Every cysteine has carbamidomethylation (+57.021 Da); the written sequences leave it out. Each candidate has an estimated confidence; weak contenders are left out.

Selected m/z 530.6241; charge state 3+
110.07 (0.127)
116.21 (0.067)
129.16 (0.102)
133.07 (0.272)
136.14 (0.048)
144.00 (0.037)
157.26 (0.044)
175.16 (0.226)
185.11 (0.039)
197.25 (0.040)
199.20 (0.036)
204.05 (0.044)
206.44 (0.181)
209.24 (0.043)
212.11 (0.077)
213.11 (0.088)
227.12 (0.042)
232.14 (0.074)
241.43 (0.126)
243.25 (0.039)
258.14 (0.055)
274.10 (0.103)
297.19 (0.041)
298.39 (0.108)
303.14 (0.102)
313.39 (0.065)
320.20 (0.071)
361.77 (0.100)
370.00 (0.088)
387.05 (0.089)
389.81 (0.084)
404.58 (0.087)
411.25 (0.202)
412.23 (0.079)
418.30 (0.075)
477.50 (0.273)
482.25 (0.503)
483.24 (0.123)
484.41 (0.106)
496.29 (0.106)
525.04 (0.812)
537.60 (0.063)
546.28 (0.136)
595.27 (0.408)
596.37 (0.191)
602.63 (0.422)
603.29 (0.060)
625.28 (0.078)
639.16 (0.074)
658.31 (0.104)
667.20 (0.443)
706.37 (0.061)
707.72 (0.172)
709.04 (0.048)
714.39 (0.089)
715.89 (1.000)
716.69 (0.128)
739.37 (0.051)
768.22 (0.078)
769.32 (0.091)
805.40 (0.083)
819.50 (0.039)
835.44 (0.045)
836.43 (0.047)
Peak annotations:
mz,ion
110.07,imm H
133.07,a1+
175.16,y1+
206.44,y3++
258.14,b2+
274.10,y2+
298.39,y5++
387.05,b3+
411.25,y3+
412.23,y3+ isotope
477.50,y12+++
482.25,y4+
483.24,y4+ isotope
525.04,precursor-H2O+++
595.27,y5+
596.37,y5+ isotope
602.63,y10++
667.20,y11++
715.89,y12++
805.40,y7+
Sequence: CPELREPLLAHVR
Match probability: 0.99
Elemental formula: C69H116N22O19S
Monoisotopic mass: 1588.8508 Da
Mass error: -0.2 ppm
Share of listed intensity explained: 64%
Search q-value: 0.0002
Precursor neutral mass: 1588.850 Da
Residues whose order the peaks leave open: L4-E6, P7-L8

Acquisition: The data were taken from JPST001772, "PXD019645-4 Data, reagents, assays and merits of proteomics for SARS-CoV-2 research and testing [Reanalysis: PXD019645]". Protein digestion was performed with trypsin. Source instrument: Orbitrap Fusion Lumos. Fragments were measured at unit resolution, so match them within 0.5 m/z.